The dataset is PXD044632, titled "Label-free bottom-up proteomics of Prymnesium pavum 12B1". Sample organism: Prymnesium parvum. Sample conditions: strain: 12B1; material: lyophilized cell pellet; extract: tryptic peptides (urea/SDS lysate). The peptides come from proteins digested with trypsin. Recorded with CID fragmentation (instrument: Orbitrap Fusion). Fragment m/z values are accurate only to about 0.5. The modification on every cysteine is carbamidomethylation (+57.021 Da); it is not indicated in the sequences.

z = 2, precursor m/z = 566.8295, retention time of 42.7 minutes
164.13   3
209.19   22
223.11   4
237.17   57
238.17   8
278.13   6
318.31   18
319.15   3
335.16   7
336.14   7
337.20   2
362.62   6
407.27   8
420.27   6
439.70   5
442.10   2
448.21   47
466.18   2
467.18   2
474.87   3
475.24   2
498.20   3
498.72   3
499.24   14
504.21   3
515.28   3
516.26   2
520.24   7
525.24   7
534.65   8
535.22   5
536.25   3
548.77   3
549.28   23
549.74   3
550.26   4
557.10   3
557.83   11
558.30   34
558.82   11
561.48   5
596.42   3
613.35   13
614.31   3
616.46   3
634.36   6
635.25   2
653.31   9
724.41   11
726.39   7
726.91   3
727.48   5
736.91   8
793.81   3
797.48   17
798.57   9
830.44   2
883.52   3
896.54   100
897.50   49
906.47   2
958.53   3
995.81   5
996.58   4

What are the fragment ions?
- 499.24: y(4)
- 613.35: y(5)
- 726.39: y(6)
- 797.48: y(7)
- 896.54: y(8)
- 237.17: b(2)
- 407.27: b(4)
- 520.24: b(5)
- 634.36: b(6)
- 958.53: b(9)
- 596.42: y(5)-NH3
- 616.46: b(6)-H2O
- 209.19: a(2)
- 558.30: precursor-H2O 2+
- 614.31: y(5) 13C
- 635.25: b(6) 13C
- 798.57: y(7) 13C
- 897.50: y(8) 13C

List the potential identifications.
1. HVVALNPNLR [99%]

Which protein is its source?
C2 domain-containing protein (AB1Y20_021316, A0AB34JJC5), residues 249 to 258.

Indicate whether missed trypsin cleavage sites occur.
The peptide contains none.